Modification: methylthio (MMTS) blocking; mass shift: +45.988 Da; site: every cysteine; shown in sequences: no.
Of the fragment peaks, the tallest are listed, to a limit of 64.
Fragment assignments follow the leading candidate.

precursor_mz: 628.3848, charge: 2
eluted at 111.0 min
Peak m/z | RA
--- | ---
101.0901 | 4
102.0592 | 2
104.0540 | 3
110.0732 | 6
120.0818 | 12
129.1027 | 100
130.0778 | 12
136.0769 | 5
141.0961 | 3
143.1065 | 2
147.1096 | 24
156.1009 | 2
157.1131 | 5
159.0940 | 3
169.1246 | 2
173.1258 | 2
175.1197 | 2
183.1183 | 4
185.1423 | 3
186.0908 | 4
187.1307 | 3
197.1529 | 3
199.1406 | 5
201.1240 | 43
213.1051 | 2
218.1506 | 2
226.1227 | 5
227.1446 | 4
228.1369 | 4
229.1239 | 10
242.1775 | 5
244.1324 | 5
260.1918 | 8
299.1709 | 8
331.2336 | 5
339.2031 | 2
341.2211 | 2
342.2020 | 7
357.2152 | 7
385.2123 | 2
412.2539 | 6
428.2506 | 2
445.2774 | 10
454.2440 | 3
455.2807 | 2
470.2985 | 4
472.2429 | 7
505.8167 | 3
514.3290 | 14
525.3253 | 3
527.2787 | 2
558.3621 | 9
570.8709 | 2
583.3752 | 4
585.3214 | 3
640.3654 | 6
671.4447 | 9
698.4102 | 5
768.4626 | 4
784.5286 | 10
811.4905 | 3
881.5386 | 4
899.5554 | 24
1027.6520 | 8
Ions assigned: 331.23 y3 +AIK | 445.28 y4 +N | 558.36 y5 +I | 671.44 y6 +L | 784.53 y7 +L | 899.56 y8 +D | 1027.65 y9 +K | 514.33 y9++ | 570.87 y10++ +I | 357.22 b3 +DIK | 472.24 b4 +D | 585.32 b5 +L | 698.41 b6 +L | 811.49 b7 +I | 129.10 y1-H2O | 428.25 y4-NH3 | 881.54 y8-H2O | 505.82 y9-NH3++ | 339.20 b3-H2O | 201.12 a2 | 299.17 internal INA | 341.22 internal LIN | 342.20 internal DLL | 412.25 internal LINA | 470.30 internal IKDL
Candidate peptides:
#1 DIKDLLINAIK, 99%
Calculated monoisotopic mass: 1254.7547 Da
Precursor error: +0.2 ppm
Share of listed intensity explained: 62%
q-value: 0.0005

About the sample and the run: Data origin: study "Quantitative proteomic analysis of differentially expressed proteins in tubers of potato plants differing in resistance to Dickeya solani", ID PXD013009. The sample derives from Solanum tuberosum. Sample conditions: material: tuber tissue. For digestion, trypsin was used. The data come from Q Exactive.